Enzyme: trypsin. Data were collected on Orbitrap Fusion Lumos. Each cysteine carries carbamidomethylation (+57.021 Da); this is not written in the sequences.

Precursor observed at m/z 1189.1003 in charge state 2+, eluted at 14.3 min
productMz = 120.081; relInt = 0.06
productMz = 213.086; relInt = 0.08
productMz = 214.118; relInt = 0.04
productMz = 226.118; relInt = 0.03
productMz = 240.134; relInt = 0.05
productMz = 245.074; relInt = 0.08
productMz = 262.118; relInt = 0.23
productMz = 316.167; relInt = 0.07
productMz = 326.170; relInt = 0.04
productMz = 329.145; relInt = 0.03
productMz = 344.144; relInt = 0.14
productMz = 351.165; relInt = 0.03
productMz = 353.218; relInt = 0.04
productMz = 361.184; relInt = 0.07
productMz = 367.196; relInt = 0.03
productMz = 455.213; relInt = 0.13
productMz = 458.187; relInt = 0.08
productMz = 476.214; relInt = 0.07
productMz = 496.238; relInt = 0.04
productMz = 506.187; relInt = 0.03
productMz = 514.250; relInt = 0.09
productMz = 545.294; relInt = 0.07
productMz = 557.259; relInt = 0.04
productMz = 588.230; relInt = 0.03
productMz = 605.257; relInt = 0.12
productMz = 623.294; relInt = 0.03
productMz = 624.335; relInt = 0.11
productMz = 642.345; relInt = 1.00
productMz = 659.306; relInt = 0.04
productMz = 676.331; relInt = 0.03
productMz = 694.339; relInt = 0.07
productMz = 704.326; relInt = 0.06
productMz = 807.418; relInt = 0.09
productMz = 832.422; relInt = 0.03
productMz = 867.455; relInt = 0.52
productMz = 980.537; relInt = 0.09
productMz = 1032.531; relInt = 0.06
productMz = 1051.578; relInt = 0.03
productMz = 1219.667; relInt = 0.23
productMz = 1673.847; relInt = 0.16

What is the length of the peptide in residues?
22 residues.

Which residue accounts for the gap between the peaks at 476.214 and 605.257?
Gap: 129.043 | Match: glutamate (E) | Residue mass: 129.043

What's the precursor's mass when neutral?
M = (m/z − 1.00728) × 2 = 2376.186 Da.

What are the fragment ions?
[(642.345, "y6"), (867.455, "y8"), (262.118, "b2"), (1219.667, "y12"), (344.144, "internal VDE"), (455.213, "internal PDIE"), (605.257, "b5"), (624.335, "y6-H2O"), (980.537, "y9"), (458.187, "internal NVDE"), (213.086, "internal PD"), (245.074, "internal DE"), (476.214, "b4"), (361.184, "b3"), (545.294, "y5"), (120.081, "imm. F"), (704.326, "b6"), (240.134, "internal PAA"), (326.170, "internal EVP"), (496.238, "internal PPATE"), (353.218, "internal PAAL"), (214.118, "internal NV"), (1051.578, "y10"), (226.118, "internal PQ"), (588.230, "b5-NH3"), (367.196, "internal PPAT"), (676.331, "a6"), (329.145, "internal NVD")]

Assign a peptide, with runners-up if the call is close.
FNVDEVPDIEPAALPQPPATEK [confident, 99%]

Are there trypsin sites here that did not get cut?
Zero missed sites.